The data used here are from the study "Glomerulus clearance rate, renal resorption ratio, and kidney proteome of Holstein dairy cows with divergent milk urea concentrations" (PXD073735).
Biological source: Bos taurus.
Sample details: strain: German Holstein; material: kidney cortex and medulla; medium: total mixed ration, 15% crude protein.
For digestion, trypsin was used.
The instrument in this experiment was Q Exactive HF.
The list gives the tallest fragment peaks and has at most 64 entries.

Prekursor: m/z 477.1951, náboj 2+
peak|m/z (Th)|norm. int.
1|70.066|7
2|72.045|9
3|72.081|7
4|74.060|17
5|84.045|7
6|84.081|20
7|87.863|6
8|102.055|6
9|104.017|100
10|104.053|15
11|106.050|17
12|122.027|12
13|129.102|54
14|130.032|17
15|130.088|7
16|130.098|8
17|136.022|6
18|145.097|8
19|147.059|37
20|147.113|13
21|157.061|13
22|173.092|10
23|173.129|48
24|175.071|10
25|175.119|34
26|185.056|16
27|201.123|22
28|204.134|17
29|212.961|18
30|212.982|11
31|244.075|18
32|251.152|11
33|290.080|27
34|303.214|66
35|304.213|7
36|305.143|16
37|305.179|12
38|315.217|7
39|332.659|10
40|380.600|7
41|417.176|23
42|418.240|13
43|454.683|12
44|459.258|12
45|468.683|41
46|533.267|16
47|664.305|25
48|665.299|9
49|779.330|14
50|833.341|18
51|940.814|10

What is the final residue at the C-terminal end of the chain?
R, that is, arginine.

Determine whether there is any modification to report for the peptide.
Yes - propionamide on C1.

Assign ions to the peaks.
y1 (175.119), y2 (303.214), y3 (418.240), y4 (533.267), y5 (664.305), y5²⁺ (332.659), y6 (779.330), b2 (290.080), a1 (147.059), prec-NH3²⁺ (468.683), immonium K-NH3 (84.081), immonium M (104.053)

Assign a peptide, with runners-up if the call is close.
C[Propionamide]DMDDKR
Confidence: 99%